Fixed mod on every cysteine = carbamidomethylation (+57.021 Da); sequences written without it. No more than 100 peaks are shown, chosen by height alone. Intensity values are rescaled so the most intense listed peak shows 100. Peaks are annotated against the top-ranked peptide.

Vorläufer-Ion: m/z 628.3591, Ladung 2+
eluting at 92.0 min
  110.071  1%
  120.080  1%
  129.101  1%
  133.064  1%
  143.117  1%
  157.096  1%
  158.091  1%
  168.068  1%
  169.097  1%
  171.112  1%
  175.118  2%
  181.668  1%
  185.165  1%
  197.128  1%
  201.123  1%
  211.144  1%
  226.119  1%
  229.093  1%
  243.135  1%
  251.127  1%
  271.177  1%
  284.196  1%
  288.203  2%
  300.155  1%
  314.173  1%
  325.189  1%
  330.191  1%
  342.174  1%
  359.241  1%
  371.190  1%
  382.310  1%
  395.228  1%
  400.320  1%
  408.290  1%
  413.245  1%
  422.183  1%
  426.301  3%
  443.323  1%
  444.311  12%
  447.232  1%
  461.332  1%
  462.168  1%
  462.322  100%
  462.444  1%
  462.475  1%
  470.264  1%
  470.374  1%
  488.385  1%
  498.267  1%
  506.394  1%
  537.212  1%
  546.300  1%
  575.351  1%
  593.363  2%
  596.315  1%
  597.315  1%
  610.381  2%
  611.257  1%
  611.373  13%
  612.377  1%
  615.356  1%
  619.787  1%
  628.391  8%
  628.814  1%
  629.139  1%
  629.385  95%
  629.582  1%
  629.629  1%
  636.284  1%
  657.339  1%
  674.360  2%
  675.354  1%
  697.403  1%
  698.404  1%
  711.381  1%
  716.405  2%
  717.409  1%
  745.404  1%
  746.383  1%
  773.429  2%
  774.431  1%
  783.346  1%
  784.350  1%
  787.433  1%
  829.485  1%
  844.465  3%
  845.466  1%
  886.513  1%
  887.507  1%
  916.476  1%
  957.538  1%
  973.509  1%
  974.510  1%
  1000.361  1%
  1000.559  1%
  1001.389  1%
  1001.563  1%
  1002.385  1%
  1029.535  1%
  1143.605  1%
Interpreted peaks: y1 +R = 175.118; y3 +LA = 359.241; y5 +QQ = 615.356; y6 +T = 716.405; y7 +L = 829.485; y8 +G = 886.513; y9 +N = 1000.559; b2 +VG = 157.096; y1-17 = 158.091; y4-17 = 470.264; a2 = 129.101; y6 iso1 = 717.409; y9 iso1 = 1001.563
Candidates, best first:
- VGVNGLTQQLAR: 0.60
Further peaks fit a co-eluting peptide: LGLEAVQVGAGSR (2+), giving b2 = 171.112; b3 = 284.196; y5 = 447.232; y6 = 546.300; y7 = 674.360; y8 = 773.429; y9 = 844.465; y10 = 973.509; y12 = 1143.605

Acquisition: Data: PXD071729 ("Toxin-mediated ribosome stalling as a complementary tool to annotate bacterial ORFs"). This sample is of Mycobacterium tuberculosis H37Rv origin. The enzyme used for digestion was trypsin. Run on Orbitrap Eclipse.